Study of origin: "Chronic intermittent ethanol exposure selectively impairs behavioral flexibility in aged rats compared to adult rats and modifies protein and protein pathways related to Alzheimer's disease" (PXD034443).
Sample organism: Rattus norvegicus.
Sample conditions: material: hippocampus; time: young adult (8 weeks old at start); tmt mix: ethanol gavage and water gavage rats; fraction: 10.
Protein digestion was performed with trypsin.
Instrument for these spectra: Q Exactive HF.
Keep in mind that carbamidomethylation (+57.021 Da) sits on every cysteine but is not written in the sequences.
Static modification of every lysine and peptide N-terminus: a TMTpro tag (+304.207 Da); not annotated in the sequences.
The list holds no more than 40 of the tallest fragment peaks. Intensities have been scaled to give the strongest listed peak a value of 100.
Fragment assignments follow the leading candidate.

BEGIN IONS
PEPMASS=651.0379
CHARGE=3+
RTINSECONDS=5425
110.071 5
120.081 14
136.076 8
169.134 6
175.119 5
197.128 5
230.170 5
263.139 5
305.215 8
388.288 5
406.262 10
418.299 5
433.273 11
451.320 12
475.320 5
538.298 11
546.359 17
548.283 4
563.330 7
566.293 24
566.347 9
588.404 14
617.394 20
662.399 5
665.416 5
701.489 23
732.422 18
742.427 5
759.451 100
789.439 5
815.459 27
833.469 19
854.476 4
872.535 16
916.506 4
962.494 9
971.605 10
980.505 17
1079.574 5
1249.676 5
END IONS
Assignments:
- y1 +R, 175.119
- y4 +IQF, 563.330
- y5 +V, 662.399
- y6 +P, 759.451
- y7 +L, 872.535
- y8 +V, 971.605
- b1 +Q, 433.273
- b2 +L, 546.359
- b3 +A, 617.394
- b4 +D, 732.422
- b5 +T, 833.469
- b6 +M(+15.99), 980.505
- b7 +V, 1079.574
- y6-NH3, 742.427
- b5-H2O, 815.459
- b6-CH4SO, 916.506
- b6-H2O, 962.494
- int(PV-CO), 169.134
- int(PV), 197.128
- immonium F, 120.081
- whole tag, 305.215
Match: QLADTM(+15.99)VLPVIQFR (very strong, 99%)
Molecular formula: C82[13C]7H148N20[15N]2O24S
Calculated mass: 1950.0933 Da
Precursor error: -0.7 ppm
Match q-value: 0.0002
From protein: DCC-interacting protein 13-beta (Appl2, B4F779)
Protein positions: 106-119
Taxon: Rattus norvegicus
Order taken from the database: I11-F13